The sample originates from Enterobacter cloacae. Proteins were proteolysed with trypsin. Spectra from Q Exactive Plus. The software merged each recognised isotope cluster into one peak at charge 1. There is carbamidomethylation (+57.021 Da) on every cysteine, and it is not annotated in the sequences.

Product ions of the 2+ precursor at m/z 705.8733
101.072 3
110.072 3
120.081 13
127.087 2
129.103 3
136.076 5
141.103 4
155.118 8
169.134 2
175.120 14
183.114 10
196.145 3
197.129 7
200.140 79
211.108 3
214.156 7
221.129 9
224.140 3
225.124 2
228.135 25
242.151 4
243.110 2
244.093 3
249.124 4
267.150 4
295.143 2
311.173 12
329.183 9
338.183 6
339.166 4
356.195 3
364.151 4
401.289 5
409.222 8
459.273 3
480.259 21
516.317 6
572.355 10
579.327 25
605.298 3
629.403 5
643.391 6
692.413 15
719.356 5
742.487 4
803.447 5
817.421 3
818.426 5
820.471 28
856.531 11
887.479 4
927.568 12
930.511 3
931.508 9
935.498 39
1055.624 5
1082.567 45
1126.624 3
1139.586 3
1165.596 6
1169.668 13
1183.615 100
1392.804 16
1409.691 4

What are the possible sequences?
NITFDQLVAAYR (high)

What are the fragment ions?
101.072: immonium Q
120.081: immonium F
136.076: immonium Y
175.120: y1+
200.140: a2+
211.108: b2-NH3+
214.156: int QL-CO
221.129: int TF-CO
228.135: b2+
242.151: int QL
244.093: int DQ
249.124: int TF
311.173: b3-H2O+
329.183: b3+
338.183: y2+
364.151: int TFD
409.222: y3+
480.259: y4+
579.327: y5+
692.413: y6+
803.447: y7-NH3+
820.471: y7+
935.498: y8+
1082.567: y9+
1165.596: y10-H2O+
1183.615: y10+

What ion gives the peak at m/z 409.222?
m/z 409.222 represents y3+, namely the last 3 residues (AYR), charge 1+.

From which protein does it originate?
Methionine synthase (TUM16652_32540, A0ABD0BWX8), residues 153 to 164 (shared; other genes: 6).